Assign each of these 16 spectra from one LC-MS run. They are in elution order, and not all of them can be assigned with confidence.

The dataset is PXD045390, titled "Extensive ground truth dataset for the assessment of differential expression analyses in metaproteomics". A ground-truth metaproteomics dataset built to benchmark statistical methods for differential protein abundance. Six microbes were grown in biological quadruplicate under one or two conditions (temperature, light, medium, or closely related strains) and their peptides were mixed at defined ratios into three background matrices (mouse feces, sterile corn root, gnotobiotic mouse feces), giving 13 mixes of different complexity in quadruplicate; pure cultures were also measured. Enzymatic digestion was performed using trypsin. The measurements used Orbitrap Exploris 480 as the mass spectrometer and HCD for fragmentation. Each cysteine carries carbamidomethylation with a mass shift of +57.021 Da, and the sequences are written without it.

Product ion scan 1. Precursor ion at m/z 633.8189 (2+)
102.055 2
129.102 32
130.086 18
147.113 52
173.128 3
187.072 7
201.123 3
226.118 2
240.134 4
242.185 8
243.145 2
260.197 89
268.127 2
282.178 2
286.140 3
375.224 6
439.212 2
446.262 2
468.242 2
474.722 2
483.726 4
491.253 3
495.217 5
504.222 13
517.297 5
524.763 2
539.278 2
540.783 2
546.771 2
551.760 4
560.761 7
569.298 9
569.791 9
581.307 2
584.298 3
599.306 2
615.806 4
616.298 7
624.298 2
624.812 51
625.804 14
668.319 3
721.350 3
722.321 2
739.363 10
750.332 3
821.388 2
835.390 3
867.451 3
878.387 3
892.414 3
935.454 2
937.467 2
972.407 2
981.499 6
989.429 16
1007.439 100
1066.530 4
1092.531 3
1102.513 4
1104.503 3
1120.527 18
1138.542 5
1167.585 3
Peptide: EGVNKAEAADIK with a sodium ion in place of a proton (+21.982 Da); the site is not settled
Reliability: fairly high, 90%
Matched peaks: 102.06 -> a1; 129.10 -> y1-H2O; 130.09 -> y1-NH3; 147.11 -> y1; 187.07 -> b2; 242.19 -> y2-H2O; 243.15 -> NK internal; 260.20 -> y2; 268.13 -> b3-H2O; 286.14 -> b3; 375.22 -> y3; 446.26 -> y4; 491.25 -> y9^2; 495.22 -> b10-H2O^2; 504.22 -> b10^2; 517.30 -> y5; 540.78 -> y10^2; 551.76 -> b11-H2O^2; 560.76 -> b11^2; 569.30 -> y11^2; 581.31 -> b6-H2O; 599.31 -> b6; 624.81 -> precursor-H2O^2; 668.32 -> y6; 721.35 -> y7-H2O; 739.36 -> y7; 750.33 -> b7; 821.39 -> b8; 867.45 -> y8; 892.41 -> b9; 981.50 -> y9; 989.43 -> b10-H2O; 1007.44 -> b10; 1092.53 -> a11; 1102.51 -> b11-H2O; 1120.53 -> b11

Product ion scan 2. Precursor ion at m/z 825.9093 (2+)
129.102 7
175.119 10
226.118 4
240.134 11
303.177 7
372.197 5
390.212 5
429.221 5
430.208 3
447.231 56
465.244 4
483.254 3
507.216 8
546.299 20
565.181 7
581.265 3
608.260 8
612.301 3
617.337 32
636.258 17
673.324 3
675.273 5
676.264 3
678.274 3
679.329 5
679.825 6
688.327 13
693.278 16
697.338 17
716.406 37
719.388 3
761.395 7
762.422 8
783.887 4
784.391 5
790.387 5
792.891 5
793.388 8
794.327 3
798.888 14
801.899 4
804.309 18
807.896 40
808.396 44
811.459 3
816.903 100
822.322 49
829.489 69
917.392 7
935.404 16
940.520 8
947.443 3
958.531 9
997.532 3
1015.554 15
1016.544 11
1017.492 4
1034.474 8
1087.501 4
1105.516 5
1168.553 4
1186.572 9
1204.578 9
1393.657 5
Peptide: EKPQEGEIVAVGSGAR with an aluminium ion in place of three protons (+23.958 Da) (unlocalised)
Reliability: fairly high, 90%
Matched peaks: 175.12 -> y1; 226.12 -> PQ internal; 240.13 -> b2-H2O; 303.18 -> y3; 372.20 -> y4-H2O; 390.21 -> y4; 429.22 -> y5-H2O; 430.21 -> y5-NH3; 447.23 -> y5; 465.24 -> b4-H2O; 483.25 -> b4; 507.22 -> KPQE[Cation:Al] internal; 546.30 -> y6; 565.18 -> PQE[Cation:Al]GE internal; 608.26 -> a5; 617.34 -> y7; 636.26 -> b5; 675.27 -> b6-H2O; 688.33 -> y14-H2O^2; 693.28 -> b6; 697.34 -> y14^2; 716.41 -> y8; 794.33 -> a7; 804.31 -> b7-H2O; 816.90 -> precursor-H2O^2; 822.32 -> b7; 829.49 -> y9; 917.39 -> b8-H2O; 935.40 -> b8; 940.52 -> y10-H2O; 958.53 -> y10; 1015.55 -> y11; 1034.47 -> b9; 1087.50 -> b10-H2O; 1105.52 -> b10; 1168.55 -> y12; 1186.57 -> b11-H2O; 1204.58 -> b11; 1393.66 -> y14

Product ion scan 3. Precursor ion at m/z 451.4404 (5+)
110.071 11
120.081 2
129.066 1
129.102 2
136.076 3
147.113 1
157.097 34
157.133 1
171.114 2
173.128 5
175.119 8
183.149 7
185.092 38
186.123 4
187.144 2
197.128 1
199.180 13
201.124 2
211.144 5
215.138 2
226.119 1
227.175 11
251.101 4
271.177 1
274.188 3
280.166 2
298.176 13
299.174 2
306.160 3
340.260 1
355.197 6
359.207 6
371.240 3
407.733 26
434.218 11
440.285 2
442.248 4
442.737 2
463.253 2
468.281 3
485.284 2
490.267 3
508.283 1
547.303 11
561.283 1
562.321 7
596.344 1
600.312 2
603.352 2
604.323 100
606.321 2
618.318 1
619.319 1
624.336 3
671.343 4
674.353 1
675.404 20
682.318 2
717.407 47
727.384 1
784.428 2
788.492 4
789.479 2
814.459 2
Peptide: ITVHGVQGHAAYPHLADNPVR via the M+1 peak
Reliability: fairly high, 90%
Intensity explained: 21%
Order not fixed by the main ion series: I1-T2, V3-G5, V6-H14
Matched peaks: 110.07 -> Imm-H; 136.08 -> Imm-Y; 175.12 -> y1; 186.12 -> y3^2; 187.14 -> a2; 197.13 -> b2-H2O; 215.14 -> b2; 274.19 -> y2; 359.21 -> b7-H2O^2; 371.24 -> y3; 485.28 -> y4; 508.28 -> b5; 600.31 -> y5; 618.32 -> y11-NH3^2; 671.34 -> y6; 717.41 -> b7-H2O; 784.43 -> y7

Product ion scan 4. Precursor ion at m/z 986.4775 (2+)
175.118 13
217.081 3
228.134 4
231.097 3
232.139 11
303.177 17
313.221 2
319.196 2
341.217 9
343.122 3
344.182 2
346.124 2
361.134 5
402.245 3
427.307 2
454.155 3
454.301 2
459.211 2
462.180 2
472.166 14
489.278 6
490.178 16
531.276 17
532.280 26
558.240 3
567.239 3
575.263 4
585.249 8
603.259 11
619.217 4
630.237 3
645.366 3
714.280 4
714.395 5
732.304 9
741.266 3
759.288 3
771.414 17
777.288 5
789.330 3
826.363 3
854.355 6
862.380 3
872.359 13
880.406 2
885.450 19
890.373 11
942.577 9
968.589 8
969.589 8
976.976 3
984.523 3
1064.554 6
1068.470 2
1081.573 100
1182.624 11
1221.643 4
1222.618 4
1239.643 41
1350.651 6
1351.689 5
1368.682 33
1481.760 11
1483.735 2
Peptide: GSDTEIEGTPVNGPQSVAGR via the M+1 peak
Reliability: high, 99%
Intensity explained: 80%
Order not fixed by the main ion series: G1-T4, P14-Q15
Matched peaks: 175.12 -> y1; 217.08 -> DT internal; 228.13 -> VAG internal; 231.10 -> TE internal; 232.14 -> y2; 303.18 -> y3; 343.12 -> b4-H2O; 344.18 -> TEI internal; 346.12 -> DTE internal; 361.13 -> b4; 402.25 -> y4; 459.21 -> DTEI internal; 462.18 -> a5; 472.17 -> b5-H2O; 489.28 -> y5; 490.18 -> b5; 532.28 -> y11-H2O^2; 575.26 -> a6; 585.25 -> b6-H2O; 603.26 -> b6; 714.40 -> y7; 732.30 -> b7; 771.41 -> y8; 789.33 -> b8; 862.38 -> a9; 872.36 -> b9-H2O; 885.45 -> y9; 890.37 -> b9; 976.98 -> precursor-H2O^2; 984.52 -> y10; 1064.55 -> y11-NH3; 1068.47 -> b11-H2O; 1081.57 -> y11; 1182.62 -> y12; 1221.64 -> y13-H2O; 1222.62 -> y13-NH3; 1239.64 -> y13; 1368.68 -> y14; 1481.76 -> y15

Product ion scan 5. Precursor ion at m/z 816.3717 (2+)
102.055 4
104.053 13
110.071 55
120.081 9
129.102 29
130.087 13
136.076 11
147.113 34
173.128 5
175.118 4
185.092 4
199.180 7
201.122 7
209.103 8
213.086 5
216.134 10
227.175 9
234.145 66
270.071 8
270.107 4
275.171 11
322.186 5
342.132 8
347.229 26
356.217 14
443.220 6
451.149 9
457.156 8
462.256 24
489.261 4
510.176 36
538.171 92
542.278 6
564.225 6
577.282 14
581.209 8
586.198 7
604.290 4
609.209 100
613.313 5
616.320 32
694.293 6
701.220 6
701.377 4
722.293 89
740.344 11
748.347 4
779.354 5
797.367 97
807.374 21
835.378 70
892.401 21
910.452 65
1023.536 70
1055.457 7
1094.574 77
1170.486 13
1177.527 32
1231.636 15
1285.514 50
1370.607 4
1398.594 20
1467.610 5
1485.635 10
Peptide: DN[Ammonia-loss]GMHALIGYDDLSK
Reliability: medium, 70%
Matched peaks: 104.05 -> Imm-M; 110.07 -> Imm-H; 129.10 -> y1-H2O; 130.09 -> y1-NH3; 136.08 -> Imm-Y; 147.11 -> y1; 173.13 -> LS-CO internal; 199.18 -> LI-CO internal; 201.12 -> LS internal; 209.10 -> HA internal; 216.13 -> y2-H2O; 227.18 -> LI internal; 234.15 -> y2; 270.07 -> b3; 322.19 -> HAL internal; 347.23 -> y3; 451.15 -> GYDD internal; 462.26 -> y4; 510.18 -> a5; 538.17 -> b5; 577.28 -> y5; 581.21 -> a6; 609.21 -> b6; 616.32 -> y11^2; 694.29 -> a7; 722.29 -> b7; 740.34 -> y6; 779.35 -> y7-H2O; 797.37 -> y7; 807.37 -> precursor-H2O^2; 835.38 -> b8; 892.40 -> b9; 910.45 -> y8; 1023.54 -> y9; 1055.46 -> b10; 1094.57 -> y10; 1170.49 -> b11; 1231.64 -> y11; 1285.51 -> b12; 1370.61 -> a13; 1398.59 -> b13; 1467.61 -> b14-H2O; 1485.64 -> b14

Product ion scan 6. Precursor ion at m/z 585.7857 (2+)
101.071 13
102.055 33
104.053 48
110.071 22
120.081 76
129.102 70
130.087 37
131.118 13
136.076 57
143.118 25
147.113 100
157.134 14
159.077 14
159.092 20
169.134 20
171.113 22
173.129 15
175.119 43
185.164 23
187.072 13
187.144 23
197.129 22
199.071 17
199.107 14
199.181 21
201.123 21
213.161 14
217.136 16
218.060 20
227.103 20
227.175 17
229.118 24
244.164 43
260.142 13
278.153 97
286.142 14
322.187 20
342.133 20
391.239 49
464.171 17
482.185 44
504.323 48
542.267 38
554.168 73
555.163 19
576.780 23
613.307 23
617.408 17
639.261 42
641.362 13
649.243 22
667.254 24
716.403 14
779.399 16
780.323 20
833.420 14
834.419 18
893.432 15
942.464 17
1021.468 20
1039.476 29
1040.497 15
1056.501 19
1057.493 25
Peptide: IDGEDLLIMK + an aluminium ion in place of three protons (+23.958 Da) (site open)
Reliability: fairly high, 90%
Matched peaks: 104.05 -> Imm-M; 129.10 -> y1-H2O; 130.09 -> y1-NH3; 147.11 -> y1; 201.12 -> a2; 229.12 -> b2; 260.14 -> y2-H2O; 278.15 -> y2; 286.14 -> b3; 391.24 -> y3; 504.32 -> y4; 554.17 -> b5; 576.78 -> precursor-H2O^2; 617.41 -> y5; 639.26 -> a6; 649.24 -> b6-H2O; 667.25 -> b6; 780.32 -> b7; 893.43 -> b8; 942.46 -> y8; 1039.48 -> y9-H2O; 1057.49 -> y9

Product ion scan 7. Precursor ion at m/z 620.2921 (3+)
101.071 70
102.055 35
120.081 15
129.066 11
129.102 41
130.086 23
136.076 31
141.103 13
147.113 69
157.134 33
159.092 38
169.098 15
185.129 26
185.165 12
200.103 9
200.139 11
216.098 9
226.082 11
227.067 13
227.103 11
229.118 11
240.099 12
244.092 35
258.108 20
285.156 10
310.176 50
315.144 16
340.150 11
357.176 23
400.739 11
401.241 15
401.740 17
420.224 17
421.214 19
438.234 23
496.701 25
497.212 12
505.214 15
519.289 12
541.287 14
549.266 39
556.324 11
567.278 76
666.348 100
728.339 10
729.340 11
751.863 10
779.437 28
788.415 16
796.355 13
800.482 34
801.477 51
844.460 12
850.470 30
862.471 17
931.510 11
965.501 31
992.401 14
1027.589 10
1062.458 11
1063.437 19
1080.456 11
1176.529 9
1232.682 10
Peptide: QDISAQQVDALVEQYK with an aluminium ion in place of three protons (+23.958 Da); the site is not settled
Reliability: fairly high, 90%
Matched peaks: 101.07 -> a1; 102.06 -> Imm-E; 129.10 -> y1-H2O; 130.09 -> y1-NH3; 136.08 -> Imm-Y; 147.11 -> y1; 157.13 -> AL-CO internal; 185.13 -> AL internal; 200.10 -> AQ internal; 216.10 -> a2; 226.08 -> b2-H2O; 227.07 -> b2-NH3; 229.12 -> DI internal; 240.10 -> EQ-H2O internal; 244.09 -> b2; 258.11 -> EQ internal; 310.18 -> y2; 340.15 -> b3-NH3; 357.18 -> b3; 420.22 -> y3-H2O; 421.21 -> y3-NH3; 438.23 -> y3; 549.27 -> y4-H2O; 567.28 -> y4; 666.35 -> y5; 751.86 -> y13^2; 779.44 -> y6; 850.47 -> y7; 992.40 -> b9-NH3; 1062.46 -> b10-H2O; 1063.44 -> b10-NH3; 1080.46 -> b10; 1176.53 -> b11-NH3

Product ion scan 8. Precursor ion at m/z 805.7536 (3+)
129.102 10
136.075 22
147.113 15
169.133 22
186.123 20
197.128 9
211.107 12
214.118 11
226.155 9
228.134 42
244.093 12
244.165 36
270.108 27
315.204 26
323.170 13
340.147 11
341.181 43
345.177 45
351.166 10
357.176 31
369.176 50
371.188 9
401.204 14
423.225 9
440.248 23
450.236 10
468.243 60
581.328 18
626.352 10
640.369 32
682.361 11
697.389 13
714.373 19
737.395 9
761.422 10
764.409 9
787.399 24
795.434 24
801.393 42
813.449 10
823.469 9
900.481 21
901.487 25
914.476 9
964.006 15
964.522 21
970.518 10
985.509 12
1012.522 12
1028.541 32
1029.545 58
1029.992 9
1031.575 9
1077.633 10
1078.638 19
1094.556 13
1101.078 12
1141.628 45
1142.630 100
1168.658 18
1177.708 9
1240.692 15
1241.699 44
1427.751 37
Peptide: LNEMSDVVVPELAWQM[Oxidation]GRPVK via the M+1 peak
Reliability: medium, 75%
Matched peaks: 129.10 -> y1-H2O; 147.11 -> y1; 211.11 -> b2-NH3; 228.13 -> b2; 340.15 -> b3-NH3; 357.18 -> b3; 714.37 -> y12^2; 813.45 -> y14^2; 964.01 -> y17^2; 1427.75 -> y12

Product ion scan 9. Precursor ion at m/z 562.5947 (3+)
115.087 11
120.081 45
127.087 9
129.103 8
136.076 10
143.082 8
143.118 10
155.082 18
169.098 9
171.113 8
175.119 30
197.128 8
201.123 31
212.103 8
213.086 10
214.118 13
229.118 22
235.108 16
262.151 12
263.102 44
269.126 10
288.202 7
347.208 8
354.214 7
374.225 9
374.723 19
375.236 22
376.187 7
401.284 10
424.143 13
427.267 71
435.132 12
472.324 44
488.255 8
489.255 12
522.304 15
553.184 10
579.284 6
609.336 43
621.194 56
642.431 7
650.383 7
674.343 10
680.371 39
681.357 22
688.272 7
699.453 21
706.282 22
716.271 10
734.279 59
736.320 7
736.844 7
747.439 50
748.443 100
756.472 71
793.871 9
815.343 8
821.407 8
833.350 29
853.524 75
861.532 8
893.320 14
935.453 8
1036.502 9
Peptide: VNGEEPGADIASFLSR with an aluminium ion in place of three protons (+23.958 Da); the site is not settled
Reliability: fairly high, 90%
Matched peaks: 120.08 -> Imm-F; 175.12 -> y1; 214.12 -> b2; 262.15 -> y2; 375.24 -> y3; 424.14 -> b4; 522.30 -> y4; 553.18 -> b5; 609.34 -> y5; 680.37 -> y6; 736.84 -> y14^2; 893.32 -> b9

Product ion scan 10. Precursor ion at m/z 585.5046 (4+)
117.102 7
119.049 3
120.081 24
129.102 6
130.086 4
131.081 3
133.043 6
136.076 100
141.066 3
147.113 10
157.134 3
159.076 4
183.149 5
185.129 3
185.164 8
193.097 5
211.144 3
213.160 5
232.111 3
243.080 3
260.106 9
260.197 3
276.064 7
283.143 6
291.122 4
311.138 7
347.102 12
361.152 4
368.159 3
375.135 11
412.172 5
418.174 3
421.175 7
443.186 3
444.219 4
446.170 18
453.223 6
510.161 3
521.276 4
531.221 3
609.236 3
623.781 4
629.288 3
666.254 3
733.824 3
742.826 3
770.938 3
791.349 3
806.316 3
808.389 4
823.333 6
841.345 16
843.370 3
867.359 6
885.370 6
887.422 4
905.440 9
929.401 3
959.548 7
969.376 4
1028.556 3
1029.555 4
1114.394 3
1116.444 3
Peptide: unassigned

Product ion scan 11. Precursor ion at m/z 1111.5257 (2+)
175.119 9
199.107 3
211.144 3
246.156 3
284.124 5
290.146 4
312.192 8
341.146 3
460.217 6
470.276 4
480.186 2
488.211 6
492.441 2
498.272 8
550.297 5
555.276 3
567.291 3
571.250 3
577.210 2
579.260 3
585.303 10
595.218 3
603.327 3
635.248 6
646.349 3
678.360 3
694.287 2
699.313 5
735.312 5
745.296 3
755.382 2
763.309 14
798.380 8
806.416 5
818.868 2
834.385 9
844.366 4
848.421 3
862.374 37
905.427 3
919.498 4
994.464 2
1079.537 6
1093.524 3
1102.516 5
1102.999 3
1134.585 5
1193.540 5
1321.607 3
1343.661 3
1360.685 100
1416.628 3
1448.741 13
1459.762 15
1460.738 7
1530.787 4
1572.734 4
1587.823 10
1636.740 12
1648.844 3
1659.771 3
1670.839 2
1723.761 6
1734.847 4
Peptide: TPIWSPM[Oxidation]AQTEDAMSALEAR via the M+1 peak
Reliability: fairly high, 95%
Intensity explained: 30%
Order not fixed by the main ion series: T1-P2, P6-A8, T10-D12, A13-M14, S15-E18
Matched peaks: 175.12 -> y1; 199.11 -> b2; 246.16 -> y2; 312.19 -> b3; 470.28 -> y4-H2O; 498.27 -> b4; 567.29 -> b5-H2O; 585.30 -> b5; 646.35 -> y6; 818.87 -> y15^2; 848.42 -> y8; 862.37 -> y16^2; 1102.52 -> precursor-NH3^2; 1193.54 -> y11; 1321.61 -> y12; 1572.73 -> y15-CH4SO; 1636.74 -> y15; 1659.77 -> y16-CH4SO; 1723.76 -> y16
Probably mixed in: PADGFM[Oxidation]GAVPESQIQQFIDR (2+, m/z 1111.53): 284.12 -> b3; 290.15 -> y2; 341.15 -> b4; 488.21 -> b5; 550.30 -> y4; 635.25 -> b6; 678.36 -> y5; 763.31 -> b8; 806.42 -> y6; 919.50 -> y7; 1134.59 -> y9; 1360.69 -> y11; 1459.76 -> y12; 1530.79 -> y13; 1734.85 -> y15

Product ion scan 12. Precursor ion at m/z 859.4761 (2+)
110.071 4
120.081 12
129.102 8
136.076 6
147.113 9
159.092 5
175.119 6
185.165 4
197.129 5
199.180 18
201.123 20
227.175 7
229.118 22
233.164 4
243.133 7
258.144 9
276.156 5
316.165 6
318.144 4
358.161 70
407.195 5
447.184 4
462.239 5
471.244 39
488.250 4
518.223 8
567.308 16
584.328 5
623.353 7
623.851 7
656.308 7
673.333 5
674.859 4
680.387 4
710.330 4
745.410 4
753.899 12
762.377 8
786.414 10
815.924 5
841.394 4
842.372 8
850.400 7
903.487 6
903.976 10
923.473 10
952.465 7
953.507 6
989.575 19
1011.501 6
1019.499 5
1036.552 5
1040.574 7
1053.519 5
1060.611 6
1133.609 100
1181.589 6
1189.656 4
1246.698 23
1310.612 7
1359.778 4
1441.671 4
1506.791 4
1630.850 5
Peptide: DIEILPLHYAYTLR via the M+1 peak
Reliability: high, 99%
Intensity explained: 60%
Order not fixed by the main ion series: D1-I2, A10-L13
Matched peaks: 110.07 -> Imm-H; 136.08 -> Imm-Y; 175.12 -> y1; 199.18 -> IL-CO internal; 201.12 -> a2; 227.18 -> IL internal; 229.12 -> b2; 243.13 -> IE internal; 358.16 -> b3; 462.24 -> y7^2; 471.24 -> b4; 567.31 -> y9^2; 584.33 -> b5; 623.35 -> y5; 623.85 -> y10^2; 680.39 -> y11^2; 786.41 -> y6; 923.47 -> y7; 1036.55 -> y8; 1133.61 -> y9; 1246.70 -> y10; 1359.78 -> y11

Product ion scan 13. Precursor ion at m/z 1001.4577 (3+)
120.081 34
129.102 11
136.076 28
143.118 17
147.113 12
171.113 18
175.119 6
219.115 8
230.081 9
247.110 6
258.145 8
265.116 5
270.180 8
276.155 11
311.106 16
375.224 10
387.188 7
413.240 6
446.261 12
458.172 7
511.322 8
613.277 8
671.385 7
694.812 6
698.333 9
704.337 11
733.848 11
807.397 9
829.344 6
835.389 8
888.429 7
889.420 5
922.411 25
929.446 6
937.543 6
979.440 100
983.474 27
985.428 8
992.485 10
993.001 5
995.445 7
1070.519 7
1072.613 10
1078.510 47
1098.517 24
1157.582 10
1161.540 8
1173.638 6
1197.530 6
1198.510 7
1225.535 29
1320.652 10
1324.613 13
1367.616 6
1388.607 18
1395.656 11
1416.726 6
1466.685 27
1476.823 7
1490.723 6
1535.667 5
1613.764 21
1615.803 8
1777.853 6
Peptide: GLVNGEYDHLPEAAFYM[Oxidation]VGSMEEAVEK via the M+1 peak
Reliability: high, 99%
Intensity explained: 74%
Order not fixed by the main ion series: G1-L2, N4-H9, P11-E12
Matched peaks: 120.08 -> Imm-F; 129.10 -> y1-H2O; 136.08 -> Imm-Y; 143.12 -> a2; 147.11 -> y1; 171.11 -> b2; 219.12 -> AF internal; 247.11 -> M[Oxidation]V internal; 258.15 -> y2-H2O; 270.18 -> b3; 276.16 -> y2; 311.11 -> YM[Oxidation] internal; 375.22 -> y3; 446.26 -> y4; 458.17 -> FYM[Oxidation] internal; 613.28 -> y11^2; 694.81 -> y12^2; 698.33 -> b13^2; 704.34 -> y6; 733.85 -> b14^2; 807.40 -> b15^2; 835.39 -> y7; 922.41 -> y8; 979.44 -> y9; 985.43 -> b9; 995.45 -> precursor-NH3^3; 1078.51 -> y10; 1098.52 -> b10; 1161.54 -> y11-CH4SO; 1225.54 -> y11; 1324.61 -> b12; 1388.61 -> y12; 1395.66 -> b13; 1466.69 -> b14; 1535.67 -> y13; 1613.76 -> b15

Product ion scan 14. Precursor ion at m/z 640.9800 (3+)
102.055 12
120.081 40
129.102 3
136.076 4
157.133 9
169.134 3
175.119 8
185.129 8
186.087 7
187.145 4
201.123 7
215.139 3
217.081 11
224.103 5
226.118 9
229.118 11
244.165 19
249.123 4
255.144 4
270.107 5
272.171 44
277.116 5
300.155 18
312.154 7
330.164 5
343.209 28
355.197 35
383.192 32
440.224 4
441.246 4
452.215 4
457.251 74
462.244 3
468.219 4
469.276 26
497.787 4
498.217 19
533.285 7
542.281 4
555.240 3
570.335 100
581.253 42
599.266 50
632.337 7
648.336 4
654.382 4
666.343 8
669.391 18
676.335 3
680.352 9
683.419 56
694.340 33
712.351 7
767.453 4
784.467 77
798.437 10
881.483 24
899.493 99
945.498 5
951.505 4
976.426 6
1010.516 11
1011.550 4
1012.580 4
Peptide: LADLFDN[Deamidated]GEFESLPQPK
Reliability: fairly high, 85%
Precursor error: +1.5 ppm
Intensity explained: 19%
Order not fixed by the main ion series: L1-A2, L4-E9, S12-L13, P14-Q15, P16-K17
Matched peaks: 102.06 -> Imm-E; 120.08 -> Imm-F; 129.10 -> y1-H2O; 157.13 -> a2; 185.13 -> b2; 244.17 -> y2; 300.16 -> b3; 355.20 -> y3-NH3; 469.28 -> y4; 669.39 -> y6; 798.44 -> y7; 945.50 -> y8; 976.43 -> b9

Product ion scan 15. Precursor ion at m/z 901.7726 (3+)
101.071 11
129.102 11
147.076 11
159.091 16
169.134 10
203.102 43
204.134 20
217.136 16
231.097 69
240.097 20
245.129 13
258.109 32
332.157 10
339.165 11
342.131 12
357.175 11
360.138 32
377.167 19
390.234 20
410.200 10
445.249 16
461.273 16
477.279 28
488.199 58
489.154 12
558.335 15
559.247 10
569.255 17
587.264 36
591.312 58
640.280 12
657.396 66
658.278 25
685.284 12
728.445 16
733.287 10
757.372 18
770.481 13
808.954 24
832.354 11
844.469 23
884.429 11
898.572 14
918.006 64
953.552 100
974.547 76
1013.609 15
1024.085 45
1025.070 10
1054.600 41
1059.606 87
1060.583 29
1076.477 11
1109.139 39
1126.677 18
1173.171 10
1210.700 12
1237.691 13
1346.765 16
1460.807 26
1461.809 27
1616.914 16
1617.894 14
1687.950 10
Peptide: IMPDEM[Oxidation]PVFWACGVTPQAVIQAAR
Reliability: fairly high, 85%
Precursor error: -2.2 ppm
Intensity explained: 25%
Order not fixed by the main ion series: I1-M2, P3-M6, P7-F9, W10-C12, G13-V14, P16-Q17, Q21-R24
Matched peaks: 101.07 -> Imm-Q; 159.09 -> Imm-W; 217.14 -> a2; 245.13 -> b2; 342.13 -> PDE internal; 445.25 -> y4; 477.28 -> y9^2; 558.34 -> y5; 657.40 -> y6; 685.28 -> PDEM[Oxidation]PV internal; 728.45 -> y7; 733.29 -> b6; 953.55 -> y9; 1054.60 -> y10; 1076.48 -> b9; 1210.70 -> y12

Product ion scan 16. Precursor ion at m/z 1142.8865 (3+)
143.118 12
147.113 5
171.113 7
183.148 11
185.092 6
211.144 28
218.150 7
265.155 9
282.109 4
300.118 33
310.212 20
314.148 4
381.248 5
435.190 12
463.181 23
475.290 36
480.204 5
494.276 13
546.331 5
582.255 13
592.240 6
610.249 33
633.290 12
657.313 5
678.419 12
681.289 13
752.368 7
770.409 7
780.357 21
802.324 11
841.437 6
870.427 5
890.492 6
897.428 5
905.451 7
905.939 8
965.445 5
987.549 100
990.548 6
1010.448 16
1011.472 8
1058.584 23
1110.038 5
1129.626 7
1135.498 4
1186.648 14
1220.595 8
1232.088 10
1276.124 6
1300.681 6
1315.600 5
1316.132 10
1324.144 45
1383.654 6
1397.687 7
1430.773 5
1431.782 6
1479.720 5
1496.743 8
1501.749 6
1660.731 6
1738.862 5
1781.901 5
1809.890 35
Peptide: AVPSDYFPSPFPNAEAAAASNNGAAPPDFSLIAK, carrying a sodium ion in place of a proton (+21.982 Da) at an undetermined site
Reliability: low, 40%
Matched peaks: 143.12 -> a2; 147.11 -> y1; 171.11 -> b2; 185.09 -> PS internal; 218.15 -> y2; 282.11 -> PSD-H2O internal; 300.12 -> PSD internal; 314.15 -> NGAA internal; 463.18 -> PSDY internal; 494.28 -> y9^2; 610.25 -> PSDYF internal; 633.29 -> b6; 678.42 -> y6; 780.36 -> b7; 890.49 -> y8; 987.55 -> y9; 1058.58 -> y10; 1110.04 -> y23^2; 1129.63 -> y11; 1186.65 -> y12; 1232.09 -> y25^2; 1300.68 -> y13; 1324.14 -> y27^2; 1397.69 -> y28^2; 1501.75 -> y15